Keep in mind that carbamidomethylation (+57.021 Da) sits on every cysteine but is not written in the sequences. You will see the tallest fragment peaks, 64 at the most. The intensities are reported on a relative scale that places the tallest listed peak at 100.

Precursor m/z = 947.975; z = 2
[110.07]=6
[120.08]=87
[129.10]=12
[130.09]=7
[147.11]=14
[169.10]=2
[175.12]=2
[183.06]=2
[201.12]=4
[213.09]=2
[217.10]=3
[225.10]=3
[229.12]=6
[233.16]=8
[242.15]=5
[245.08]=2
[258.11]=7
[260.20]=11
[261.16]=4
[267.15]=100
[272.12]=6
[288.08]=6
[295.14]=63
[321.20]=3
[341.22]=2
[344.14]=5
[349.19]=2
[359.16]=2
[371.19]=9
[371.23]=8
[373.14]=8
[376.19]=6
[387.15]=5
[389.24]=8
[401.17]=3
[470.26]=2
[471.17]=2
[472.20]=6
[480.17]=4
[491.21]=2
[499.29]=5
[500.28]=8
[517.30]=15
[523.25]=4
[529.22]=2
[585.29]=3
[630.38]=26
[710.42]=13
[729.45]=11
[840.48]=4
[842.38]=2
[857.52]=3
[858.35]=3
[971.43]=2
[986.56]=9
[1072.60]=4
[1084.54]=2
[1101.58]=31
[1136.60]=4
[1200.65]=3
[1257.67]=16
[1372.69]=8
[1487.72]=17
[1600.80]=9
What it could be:
- FFLDDGVDEQVLQELK (99%)
Molecular formula: C86H131N19O29
Backbone bonds with an ion: 14 of 15
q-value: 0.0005
Source protein: SFRICE_000254 (LOC118273839, A0A2H1W733)
Position in protein: 26-41
Organism: Spodoptera frugiperda
Observed mass: 1893.935 Da
Specificity: one end was not made by the enzyme
Identified fragments:
147.11: y1
260.20: y2
389.24: y3
517.30: y4
630.38: y5
729.45: y6
857.52: y7
986.56: y8
1101.58: y9
1200.65: y10
1257.67: y11
1372.69: y12
1487.72: y13
1600.80: y14
295.14: b2
523.25: b4
129.10: y1-H2O
130.09: y1-NH3
371.23: y3-H2O
499.29: y4-H2O
500.28: y4-NH3
840.48: y7-NH3
267.15: a2
201.12: internal-LD-CO
229.12: internal-LD
233.16: internal-FL-CO
242.15: internal-LQ
245.08: internal-DE
258.11: internal-EQ
261.16: internal-FL
272.12: internal-DGV
288.08: internal-DDG
341.22: internal-QVL
344.14: internal-LDD
371.19: internal-LQE
373.14: internal-DEQ
376.19: internal-FLD
387.15: internal-DDGV
401.17: internal-LDDG
470.26: internal-EQVL
491.21: internal-FLDD
120.08: immonium F

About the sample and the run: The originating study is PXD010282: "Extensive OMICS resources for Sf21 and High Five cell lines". Species listed for the study: Spodoptera frugiperda and Trichoplusia ni. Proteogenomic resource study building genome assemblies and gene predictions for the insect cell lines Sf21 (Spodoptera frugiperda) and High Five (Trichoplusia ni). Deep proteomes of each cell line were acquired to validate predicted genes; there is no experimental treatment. The protease here was trypsin. The software merged each recognised isotope cluster into one peak at charge 1.